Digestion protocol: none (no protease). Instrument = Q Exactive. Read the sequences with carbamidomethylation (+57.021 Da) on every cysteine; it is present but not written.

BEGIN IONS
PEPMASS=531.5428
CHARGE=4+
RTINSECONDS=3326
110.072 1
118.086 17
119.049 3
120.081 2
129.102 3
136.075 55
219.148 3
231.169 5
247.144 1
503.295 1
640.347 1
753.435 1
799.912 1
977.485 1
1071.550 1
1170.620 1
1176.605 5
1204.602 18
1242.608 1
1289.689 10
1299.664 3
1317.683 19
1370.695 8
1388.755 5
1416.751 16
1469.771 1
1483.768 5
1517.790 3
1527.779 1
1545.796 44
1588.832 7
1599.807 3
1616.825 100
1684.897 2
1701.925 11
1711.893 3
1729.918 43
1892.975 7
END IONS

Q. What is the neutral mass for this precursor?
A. 2122.142 Da; that is (m/z − 1.00728) times 4.

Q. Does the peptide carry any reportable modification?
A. None to report.

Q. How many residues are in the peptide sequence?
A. 18 residues.

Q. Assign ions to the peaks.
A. 110.072 = H immonium, 118.086 = y1, 120.081 = F immonium, 136.075 = Y immonium, 219.148 = a2, 231.169 = y2, 247.144 = b2, 503.295 = b4, 640.347 = b5, 753.435 = b6, 799.912 = b14-H2O++, 1176.605 = a10, 1204.602 = b10, 1289.689 = a11, 1299.664 = b11-H2O, 1317.683 = b11, 1370.695 = y12, 1388.755 = a12, 1416.751 = b12, 1483.768 = y13, 1517.790 = a13, 1527.779 = b13-H2O, 1545.796 = b13, 1588.832 = a14, 1599.807 = b14-NH3, 1616.825 = b14, 1701.925 = a15, 1711.893 = b15-H2O, 1729.918 = b15, 1892.975 = b16

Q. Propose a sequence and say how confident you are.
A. FVKQHLCGPHLVEALYLV [very high, 99%]

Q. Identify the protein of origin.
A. Insulin-1 (Ins1, P01325, Mus musculus), residues 25 to 42.

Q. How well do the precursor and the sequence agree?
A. The mass error is +1.1 ppm, as the calculated m/z is 531.5422.

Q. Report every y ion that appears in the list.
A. y1, y2, y12 and y13.

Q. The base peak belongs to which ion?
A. m/z 1616.825, ion b14, the first 14 residues (FVKQHLCGPHLVEA), charge 1+.